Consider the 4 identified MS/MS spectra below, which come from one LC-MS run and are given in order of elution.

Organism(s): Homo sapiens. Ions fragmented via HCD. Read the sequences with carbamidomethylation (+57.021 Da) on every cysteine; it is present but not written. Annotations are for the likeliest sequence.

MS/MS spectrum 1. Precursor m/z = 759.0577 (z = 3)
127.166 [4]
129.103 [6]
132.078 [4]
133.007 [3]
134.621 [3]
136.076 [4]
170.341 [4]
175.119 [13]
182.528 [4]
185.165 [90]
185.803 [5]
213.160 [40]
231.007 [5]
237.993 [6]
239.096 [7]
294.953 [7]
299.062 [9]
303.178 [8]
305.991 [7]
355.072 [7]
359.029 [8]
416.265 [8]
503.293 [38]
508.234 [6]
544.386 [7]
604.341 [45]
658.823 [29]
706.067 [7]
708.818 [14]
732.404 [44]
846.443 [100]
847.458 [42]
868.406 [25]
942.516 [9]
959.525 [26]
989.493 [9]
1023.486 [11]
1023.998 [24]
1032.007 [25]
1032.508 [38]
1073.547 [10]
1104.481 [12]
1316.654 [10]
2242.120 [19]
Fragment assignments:
- y1, 175.12
- a2, 185.17
- b2, 213.16
- y2, 303.18
- y3, 416.27
- y4, 503.29
- y5, 604.34
- b12++, 658.82
- y6, 732.40
- y7, 846.44
- y8-NH3, 942.52
- y8, 959.53
- y18-NH3++, 1023.49
- y18++, 1032.01
- y18++ iso1, 1032.51
- b10, 1073.55
- b12, 1316.65
Call: LVSAQKDTTENELNQTSLQR
Confidence: 99%
Other possibilities: n/a
Calculated monoisotopic mass: 2274.1452 Da | Error: +2.7 ppm | Bonds covered: 10 of 19 | Stretches of unproven order: L1-V2, S3-E10, N11-E12

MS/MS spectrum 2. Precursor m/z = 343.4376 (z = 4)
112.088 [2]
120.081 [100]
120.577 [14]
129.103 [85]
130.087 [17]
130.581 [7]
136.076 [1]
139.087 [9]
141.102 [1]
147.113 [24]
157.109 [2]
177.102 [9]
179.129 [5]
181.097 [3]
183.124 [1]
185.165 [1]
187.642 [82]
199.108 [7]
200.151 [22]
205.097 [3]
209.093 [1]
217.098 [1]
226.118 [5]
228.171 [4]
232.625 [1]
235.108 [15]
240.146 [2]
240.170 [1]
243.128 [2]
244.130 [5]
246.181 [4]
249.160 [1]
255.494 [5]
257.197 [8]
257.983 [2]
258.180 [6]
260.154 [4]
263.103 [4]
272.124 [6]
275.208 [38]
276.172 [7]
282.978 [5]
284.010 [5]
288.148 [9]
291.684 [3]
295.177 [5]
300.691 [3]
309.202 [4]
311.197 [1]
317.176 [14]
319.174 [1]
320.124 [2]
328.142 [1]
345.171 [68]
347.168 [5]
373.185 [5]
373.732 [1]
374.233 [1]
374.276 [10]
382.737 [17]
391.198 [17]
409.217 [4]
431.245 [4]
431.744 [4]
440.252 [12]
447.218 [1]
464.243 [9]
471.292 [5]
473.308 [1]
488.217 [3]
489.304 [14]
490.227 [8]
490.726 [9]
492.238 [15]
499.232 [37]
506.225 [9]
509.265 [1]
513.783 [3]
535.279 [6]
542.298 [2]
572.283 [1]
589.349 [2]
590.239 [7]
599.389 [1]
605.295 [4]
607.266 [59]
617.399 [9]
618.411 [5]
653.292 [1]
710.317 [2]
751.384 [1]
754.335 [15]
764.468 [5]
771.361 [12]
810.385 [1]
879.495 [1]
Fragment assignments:
- Imm-R-NH3, 112.09
- Imm-F, 120.08
- y1-H2O, 129.10
- y1-NH3, 130.09
- y1, 147.11
- internal-GF-CO, 177.10
- y3-NH3++, 179.13
- y3++, 187.64
- internal-GF, 205.10
- internal-VK, 228.17
- internal-FD-CO, 235.11
- internal-KD, 244.13
- y6+++, 255.49
- y2-H2O, 257.20
- y2-NH3, 258.18
- a2, 260.15
- internal-FD, 263.10
- y2, 275.21
- internal-FK, 276.17
- b2, 288.15
- y5-NH3++, 300.69
- y5++, 309.20
- a3, 317.18
- internal-GFD, 320.12
- b3-NH3, 328.14
- b3, 345.17
- y6-H2O++, 373.73
- y3, 374.28
- y6++, 382.74
- internal-DFK, 391.20
- y7-H2O++, 431.25
- y7++, 440.25
- a4, 464.24
- y4-H2O, 471.29
- y4, 489.30
- b8-H2O++, 490.23
- b8-H2O++ iso1, 490.73
- b4, 492.24
- b8++, 499.23
- internal-DFKD, 506.23
- y8++, 513.78
- y9++, 542.30
- b5-NH3, 590.24
- y5-H2O, 599.39
- b5, 607.27
- y5, 617.40
- b6, 754.34
- y6, 764.47
- y7, 879.50
Call: RMGFDFKDVKK
Confidence: 99%
Other possibilities: n/a
Calculated monoisotopic mass: 1369.7176 Da | Error: +2.7 ppm | Bonds covered: 9 of 10 | Stretches of unproven order: R1-M2

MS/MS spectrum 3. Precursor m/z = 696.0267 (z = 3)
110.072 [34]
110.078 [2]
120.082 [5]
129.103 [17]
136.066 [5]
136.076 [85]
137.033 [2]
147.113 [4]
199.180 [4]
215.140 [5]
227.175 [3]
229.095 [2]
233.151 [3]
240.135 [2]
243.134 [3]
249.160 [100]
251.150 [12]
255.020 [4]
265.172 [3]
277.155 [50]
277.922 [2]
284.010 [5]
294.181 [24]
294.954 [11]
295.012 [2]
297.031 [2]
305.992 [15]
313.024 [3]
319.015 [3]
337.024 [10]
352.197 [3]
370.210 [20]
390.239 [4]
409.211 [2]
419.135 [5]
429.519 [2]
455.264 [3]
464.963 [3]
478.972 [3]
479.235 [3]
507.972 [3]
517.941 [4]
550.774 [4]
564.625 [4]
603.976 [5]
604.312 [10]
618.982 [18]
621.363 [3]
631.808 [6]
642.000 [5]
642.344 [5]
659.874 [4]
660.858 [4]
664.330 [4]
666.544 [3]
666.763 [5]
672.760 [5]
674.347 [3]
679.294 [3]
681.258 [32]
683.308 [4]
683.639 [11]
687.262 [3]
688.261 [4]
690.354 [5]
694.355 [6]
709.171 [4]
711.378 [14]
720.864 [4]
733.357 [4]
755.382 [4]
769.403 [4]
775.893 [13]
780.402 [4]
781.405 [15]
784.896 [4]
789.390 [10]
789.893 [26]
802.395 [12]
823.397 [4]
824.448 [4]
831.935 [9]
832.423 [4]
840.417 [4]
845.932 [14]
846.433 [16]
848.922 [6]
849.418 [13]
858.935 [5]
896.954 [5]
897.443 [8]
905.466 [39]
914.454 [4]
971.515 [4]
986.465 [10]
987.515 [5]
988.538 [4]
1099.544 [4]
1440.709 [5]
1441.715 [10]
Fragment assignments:
- Imm-H, 110.07
- Imm-Y, 136.08
- internal-LL-CO, 199.18
- y2-H2O, 215.14
- internal-LL, 227.18
- internal-NN, 229.10
- y2, 233.15
- internal-LE, 243.13
- a2, 249.16
- internal-IH, 251.15
- b2, 277.16
- y3-H2O, 352.20
- y3, 370.21
- b3, 390.24
- internal-INNI, 455.26
- internal-NNIH, 479.24
- y15+++, 603.98
- y15+++ iso1, 604.31
- b10++, 631.81
- parent-NH3+++, 690.35
- y6-NH3, 694.36
- y6, 711.38
- y13-NH3++, 775.89
- b13++, 802.40
- y14-NH3++, 840.42
- y14++, 848.92
- b14++, 858.94
- y15-NH3++, 896.95
- y15++, 905.47
- b9, 1099.54
Call: YLLEEKGHEYINNIHLT
Confidence: 99%
Other possibilities: n/a
Calculated monoisotopic mass: 2085.0531 Da | Error: +2.5 ppm | Bonds covered: 8 of 16 | Stretches of unproven order: Y1-L2, E4-E9, L16-T17

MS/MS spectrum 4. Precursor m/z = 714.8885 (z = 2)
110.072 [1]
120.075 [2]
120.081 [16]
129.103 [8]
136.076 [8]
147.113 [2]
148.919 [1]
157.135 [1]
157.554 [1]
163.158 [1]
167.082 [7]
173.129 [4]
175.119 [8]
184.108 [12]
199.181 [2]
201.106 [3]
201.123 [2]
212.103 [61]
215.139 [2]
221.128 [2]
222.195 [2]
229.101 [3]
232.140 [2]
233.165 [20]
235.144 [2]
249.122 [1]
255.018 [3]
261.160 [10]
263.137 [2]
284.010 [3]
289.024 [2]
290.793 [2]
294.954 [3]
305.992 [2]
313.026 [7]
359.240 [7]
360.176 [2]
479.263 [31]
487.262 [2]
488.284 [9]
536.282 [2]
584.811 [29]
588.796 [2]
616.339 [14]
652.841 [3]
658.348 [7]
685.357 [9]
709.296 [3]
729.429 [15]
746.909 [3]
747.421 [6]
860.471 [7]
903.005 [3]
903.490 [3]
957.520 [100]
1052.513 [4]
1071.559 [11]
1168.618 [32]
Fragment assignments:
- Imm-F, 120.08
- y1, 175.12
- internal-PN-CO, 184.11
- internal-PM-CO, 201.11
- internal-PN, 212.10
- internal-PM, 229.10
- a2, 233.17
- b2, 261.16
- y3, 359.24
- y8++, 479.26
- y4, 488.28
- y9++, 536.28
- y10++, 584.81
- y5, 616.34
- y11++, 658.35
- y6, 729.43
- y7, 860.47
- y8, 957.52
- b9-H2O, 1052.51
- y9, 1071.56
- y10, 1168.62
Call: IFPNPMLQEAIR
Confidence: 99%
Other possibilities: n/a
Calculated monoisotopic mass: 1427.7595 Da | Error: +2.1 ppm | Bonds covered: 10 of 11 | Stretches of unproven order: A10-I11